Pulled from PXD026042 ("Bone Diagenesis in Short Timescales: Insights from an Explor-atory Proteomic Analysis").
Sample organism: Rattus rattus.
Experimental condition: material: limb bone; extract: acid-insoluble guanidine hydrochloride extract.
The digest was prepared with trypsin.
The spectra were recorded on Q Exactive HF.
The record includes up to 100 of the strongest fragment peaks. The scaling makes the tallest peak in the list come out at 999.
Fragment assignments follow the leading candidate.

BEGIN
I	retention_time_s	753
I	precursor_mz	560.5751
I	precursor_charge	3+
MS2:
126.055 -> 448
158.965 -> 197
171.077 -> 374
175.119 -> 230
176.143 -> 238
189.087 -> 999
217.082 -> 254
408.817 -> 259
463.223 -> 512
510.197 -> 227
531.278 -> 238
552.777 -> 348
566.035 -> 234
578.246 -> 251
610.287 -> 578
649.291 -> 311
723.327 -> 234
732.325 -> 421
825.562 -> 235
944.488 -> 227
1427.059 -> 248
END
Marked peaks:
m/z 175.119: y1
m/z 463.223: y4
m/z 578.246: y5
m/z 649.291: y6
m/z 552.777: y10++
m/z 610.287: y11++
m/z 732.325: y13++
m/z 217.082: b2
m/z 723.327: y13-H2O++
m/z 189.087: a2
Likeliest peptide: SEEDDRGELADSNSR (firm, 99%)
Molecular formula: C63H102N22O32
Calculated mass: 1678.7030 Da
Precursor mass error: +0.3 ppm
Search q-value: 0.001
Measured neutral mass: 1678.703 Da
Termini: one end was not made by the enzyme
Residues the ladder does not order: S1-E2, E3-D4, R6-L9, S12-S14